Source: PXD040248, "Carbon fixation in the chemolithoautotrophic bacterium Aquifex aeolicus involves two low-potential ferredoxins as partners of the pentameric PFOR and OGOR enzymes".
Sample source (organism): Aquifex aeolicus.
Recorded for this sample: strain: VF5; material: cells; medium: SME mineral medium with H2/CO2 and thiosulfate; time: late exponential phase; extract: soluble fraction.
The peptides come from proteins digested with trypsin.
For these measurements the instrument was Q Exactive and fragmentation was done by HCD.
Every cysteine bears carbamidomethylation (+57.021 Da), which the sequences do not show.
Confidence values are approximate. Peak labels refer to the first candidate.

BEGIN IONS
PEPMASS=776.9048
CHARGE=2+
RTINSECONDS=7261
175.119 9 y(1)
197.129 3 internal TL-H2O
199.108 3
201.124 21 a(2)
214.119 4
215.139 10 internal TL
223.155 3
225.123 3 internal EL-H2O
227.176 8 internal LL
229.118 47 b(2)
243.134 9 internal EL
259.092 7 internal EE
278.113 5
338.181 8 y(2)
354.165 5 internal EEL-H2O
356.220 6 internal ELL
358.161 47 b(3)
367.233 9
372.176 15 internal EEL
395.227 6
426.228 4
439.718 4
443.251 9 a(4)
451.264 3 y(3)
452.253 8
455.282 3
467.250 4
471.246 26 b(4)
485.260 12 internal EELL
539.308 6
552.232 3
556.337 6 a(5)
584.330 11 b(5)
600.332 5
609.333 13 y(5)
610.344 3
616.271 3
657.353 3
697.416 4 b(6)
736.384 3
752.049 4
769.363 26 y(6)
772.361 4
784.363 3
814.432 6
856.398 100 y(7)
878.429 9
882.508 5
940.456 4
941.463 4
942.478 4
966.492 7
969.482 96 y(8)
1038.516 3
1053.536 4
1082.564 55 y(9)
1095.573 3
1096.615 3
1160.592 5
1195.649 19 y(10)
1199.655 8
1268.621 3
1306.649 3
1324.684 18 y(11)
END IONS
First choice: VEELLLSCGTLYR 99%
Chemical formula: C68H113N17O22S | Precursor mass error: -1.1 ppm | Organism: Aquifex aeolicus | Measured neutral mass: 1551.795 Da | Order not fixed by the main ion series: V1-E2, G9-T10